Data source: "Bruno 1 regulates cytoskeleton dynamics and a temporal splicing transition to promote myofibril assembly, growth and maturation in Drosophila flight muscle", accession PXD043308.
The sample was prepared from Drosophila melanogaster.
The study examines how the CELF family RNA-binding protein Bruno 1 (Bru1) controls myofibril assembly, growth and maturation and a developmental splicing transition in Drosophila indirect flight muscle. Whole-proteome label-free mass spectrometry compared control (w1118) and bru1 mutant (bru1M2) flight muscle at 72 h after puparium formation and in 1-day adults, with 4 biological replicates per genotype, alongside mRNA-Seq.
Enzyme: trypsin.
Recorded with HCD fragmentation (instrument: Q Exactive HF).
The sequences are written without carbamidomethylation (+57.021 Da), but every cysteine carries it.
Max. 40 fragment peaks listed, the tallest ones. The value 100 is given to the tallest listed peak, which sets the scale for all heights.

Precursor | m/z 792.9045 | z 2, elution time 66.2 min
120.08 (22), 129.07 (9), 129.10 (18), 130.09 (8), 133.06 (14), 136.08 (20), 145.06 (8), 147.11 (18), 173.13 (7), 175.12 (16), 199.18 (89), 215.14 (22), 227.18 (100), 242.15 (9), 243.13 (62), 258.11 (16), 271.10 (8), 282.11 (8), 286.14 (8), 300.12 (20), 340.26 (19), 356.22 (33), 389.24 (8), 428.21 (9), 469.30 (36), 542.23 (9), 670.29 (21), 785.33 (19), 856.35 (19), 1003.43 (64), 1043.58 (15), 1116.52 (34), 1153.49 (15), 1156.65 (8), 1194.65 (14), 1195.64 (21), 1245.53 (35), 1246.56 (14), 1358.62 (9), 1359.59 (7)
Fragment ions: y2 +GG at 133.06, y8 at 670.29, y9 +D at 785.33, y10 +A at 856.35, y11 +F at 1003.43, y12 +I at 1116.52, y13 +E at 1245.53, y14 +I at 1358.62, b2 +LL at 227.18, b3 +I at 340.26, b4 +E at 469.30, a2 at 199.18, internal-AG at 129.07, internal-SG at 145.06, internal-IE-CO at 215.14, internal-IE at 243.13, internal-LIE at 356.22, imm. F at 120.08
Sequences that fit:
* LLIEIFADHAGQSGGG (prob. 99%)
Monoisotopic mass: 1583.7944 Da; Precursor mass error: +0.0 ppm; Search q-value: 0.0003; Peptide ends: one end was not made by the enzyme; Order not shown by the fragments: H9-G14